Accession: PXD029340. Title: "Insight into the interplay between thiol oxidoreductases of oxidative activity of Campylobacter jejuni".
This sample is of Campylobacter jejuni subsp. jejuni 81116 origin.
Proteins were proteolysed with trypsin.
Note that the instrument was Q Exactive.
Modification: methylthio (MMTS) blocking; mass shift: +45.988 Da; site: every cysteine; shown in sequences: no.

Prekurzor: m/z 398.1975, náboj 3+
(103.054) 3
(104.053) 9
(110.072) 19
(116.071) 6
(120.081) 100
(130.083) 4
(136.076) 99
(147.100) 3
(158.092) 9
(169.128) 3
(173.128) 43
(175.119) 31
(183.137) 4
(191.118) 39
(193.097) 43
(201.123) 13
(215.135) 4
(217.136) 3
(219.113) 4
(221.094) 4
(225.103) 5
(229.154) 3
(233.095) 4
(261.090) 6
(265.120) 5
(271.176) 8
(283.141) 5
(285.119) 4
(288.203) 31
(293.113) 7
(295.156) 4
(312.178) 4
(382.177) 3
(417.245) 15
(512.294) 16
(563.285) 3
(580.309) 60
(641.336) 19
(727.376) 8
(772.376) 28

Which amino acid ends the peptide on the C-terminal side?
That is arginine (R).

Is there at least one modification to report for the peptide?
Negative.

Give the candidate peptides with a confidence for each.
GYSIMEISHR
Conf.: 0.99

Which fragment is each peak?
ion	m/z
imm. M	104.053
imm. H	110.072
imm. Y	136.076
y_1-NH3	158.092
int SI-CO	173.128
y_1	175.119
a_2	193.097
int SI	201.123
b_2	221.094
int ME-CO	233.095
int ME	261.090
y_2	312.178
y_4	512.294
y_5	641.336
y_6	772.376

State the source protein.
Phosphoserine aminotransferase (serC, A8FKB5), residues 32 to 41.

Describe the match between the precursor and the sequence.
Theoretical m/z = 398.1975, thus error = 0.0 ppm.